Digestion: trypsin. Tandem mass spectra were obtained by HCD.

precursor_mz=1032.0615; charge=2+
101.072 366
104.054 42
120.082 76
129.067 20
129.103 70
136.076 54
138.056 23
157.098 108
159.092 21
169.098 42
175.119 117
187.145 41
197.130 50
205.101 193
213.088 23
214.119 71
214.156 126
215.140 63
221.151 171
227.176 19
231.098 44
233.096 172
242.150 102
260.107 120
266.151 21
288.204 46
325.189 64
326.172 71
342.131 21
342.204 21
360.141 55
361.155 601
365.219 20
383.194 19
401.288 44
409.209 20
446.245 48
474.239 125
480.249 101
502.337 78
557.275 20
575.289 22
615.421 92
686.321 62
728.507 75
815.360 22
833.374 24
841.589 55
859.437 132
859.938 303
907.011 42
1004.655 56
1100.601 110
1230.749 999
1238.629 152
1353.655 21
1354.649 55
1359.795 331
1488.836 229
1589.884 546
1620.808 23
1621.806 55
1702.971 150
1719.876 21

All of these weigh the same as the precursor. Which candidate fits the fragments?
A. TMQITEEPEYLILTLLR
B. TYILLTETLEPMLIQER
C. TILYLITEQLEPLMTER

A, TMQITEEPEYLILTLLR.

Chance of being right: 0.99
Assignments:
mz,ion
175.119,y1
288.204,y2
401.288,y3
502.337,y4
615.421,y5
728.507,y6
841.589,y7
1004.655,y8
1230.749,y10
1359.795,y11
1488.836,y12
1589.884,y13
1702.971,y14
233.096,b2
361.155,b3
474.239,b4
575.289,b5
833.374,b7
907.011,y15-H2O 2+
557.275,b5-H2O
686.321,b6-H2O
815.360,b7-H2O
205.101,a2
446.245,a4
187.145,int IT-CO
197.130,int IT-H2O
213.088,int TE-H2O
214.156,int QI-CO
215.140,int IT
227.176,int LI
231.098,int TE
242.150,int QI
260.107,int MQ
342.131,int TEE-H2O
360.141,int TEE
101.072,Q immonium
104.054,M immonium
136.076,Y immonium